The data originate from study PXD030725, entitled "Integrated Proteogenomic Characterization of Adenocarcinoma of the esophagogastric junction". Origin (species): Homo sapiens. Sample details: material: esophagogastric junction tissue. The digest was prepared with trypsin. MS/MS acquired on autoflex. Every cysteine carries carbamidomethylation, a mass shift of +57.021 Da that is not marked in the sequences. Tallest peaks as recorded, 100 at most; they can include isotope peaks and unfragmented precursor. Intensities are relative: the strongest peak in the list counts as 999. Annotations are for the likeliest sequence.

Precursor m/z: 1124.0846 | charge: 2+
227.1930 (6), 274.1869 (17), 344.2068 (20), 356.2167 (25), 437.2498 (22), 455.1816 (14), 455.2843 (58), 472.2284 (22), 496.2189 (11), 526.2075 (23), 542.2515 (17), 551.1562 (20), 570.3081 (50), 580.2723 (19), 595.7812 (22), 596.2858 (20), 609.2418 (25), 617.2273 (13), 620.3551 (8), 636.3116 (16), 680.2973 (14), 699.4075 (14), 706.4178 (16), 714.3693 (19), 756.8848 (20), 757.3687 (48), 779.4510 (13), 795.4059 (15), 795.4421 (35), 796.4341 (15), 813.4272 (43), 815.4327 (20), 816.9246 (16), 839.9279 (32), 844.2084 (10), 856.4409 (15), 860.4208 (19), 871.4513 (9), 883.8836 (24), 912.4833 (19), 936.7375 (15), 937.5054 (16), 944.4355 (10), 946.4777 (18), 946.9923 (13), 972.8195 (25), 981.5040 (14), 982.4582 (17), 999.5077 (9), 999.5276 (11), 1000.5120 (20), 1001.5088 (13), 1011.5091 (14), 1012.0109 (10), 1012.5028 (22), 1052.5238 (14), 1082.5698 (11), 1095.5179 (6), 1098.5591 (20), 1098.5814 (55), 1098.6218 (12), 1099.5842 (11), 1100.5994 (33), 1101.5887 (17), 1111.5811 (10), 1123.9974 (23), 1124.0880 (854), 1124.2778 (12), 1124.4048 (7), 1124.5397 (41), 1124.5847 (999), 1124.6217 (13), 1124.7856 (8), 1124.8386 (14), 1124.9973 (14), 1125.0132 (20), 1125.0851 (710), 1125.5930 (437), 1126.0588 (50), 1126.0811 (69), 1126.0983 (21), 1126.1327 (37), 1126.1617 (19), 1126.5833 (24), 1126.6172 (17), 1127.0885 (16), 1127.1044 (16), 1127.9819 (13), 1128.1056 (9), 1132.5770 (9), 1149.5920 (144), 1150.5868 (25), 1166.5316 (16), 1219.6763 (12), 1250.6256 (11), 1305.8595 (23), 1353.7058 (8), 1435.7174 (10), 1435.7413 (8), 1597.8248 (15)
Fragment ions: y2 (274.1869), b3 (356.2167), y3 (437.2498), b4 (455.2843), b5 (570.3081), y7 (795.4421), b7 (813.4272), y9 (937.5054), y17 2+ (946.4777), b8-H2O (981.5040), b8 (999.5077), y10 (1052.5238), b9 (1098.5814), b9 13C (1099.5842), p 2+ (1124.0880), y11 (1149.5920), y11 13C (1150.5868), b13-NH3 (1435.7174)
Ranking:
  LIEVDKDWVPDAAGTSLYVR	99%
Formula: C102H159N25O32
Theoretical neutral mass: 2246.1583 Da
Mass error: -1.6 ppm
Share of listed intensity explained: 28%
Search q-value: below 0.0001
Source protein: Branched-chain-amino-acid aminotransferase, mitochondrial (BCAT2, O15382)
Position in protein: 151-170
Organism: Homo sapiens